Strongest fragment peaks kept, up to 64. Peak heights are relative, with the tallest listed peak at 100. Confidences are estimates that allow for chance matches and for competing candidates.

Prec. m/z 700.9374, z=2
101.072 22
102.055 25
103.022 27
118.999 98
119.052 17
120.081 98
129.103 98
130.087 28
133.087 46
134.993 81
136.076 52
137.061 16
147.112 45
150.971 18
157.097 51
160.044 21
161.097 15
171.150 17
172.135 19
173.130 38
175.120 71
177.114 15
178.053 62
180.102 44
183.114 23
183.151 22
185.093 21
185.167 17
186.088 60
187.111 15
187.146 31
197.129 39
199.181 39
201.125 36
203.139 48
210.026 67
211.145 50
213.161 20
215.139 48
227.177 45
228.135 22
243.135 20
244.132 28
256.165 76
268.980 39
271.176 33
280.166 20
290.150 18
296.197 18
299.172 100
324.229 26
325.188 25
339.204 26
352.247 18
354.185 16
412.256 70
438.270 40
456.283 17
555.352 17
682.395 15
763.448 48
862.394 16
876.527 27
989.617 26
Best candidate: [Carbamyl]-AAIILIGLGFNKK
Reliability: fair, 70%
Ion assignments: 299.172 b3; 129.103 y1-H2O; 120.081 imm. F; 412.256 b4; 186.088 b2; 763.448 y7; 147.112 y1; 271.176 a3; 130.087 y1-NH3; 876.527 y8; 989.617 y9; 228.135 int(GLG)

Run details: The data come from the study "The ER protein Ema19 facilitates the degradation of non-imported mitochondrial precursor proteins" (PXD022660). The study covers Chlamydomonas reinhardtii and Saccharomyces cerevisiae. Sample details: material: cell lysate; medium: full medium with 2% glucose; extract: GFP-Trap co-immunoprecipitation, on-bead tryptic digest. The sample was digested using trypsin. The measurements were made on Q Exactive HF. Where isotope peaks gave a fragment's charge, it was converted to its singly charged m/z.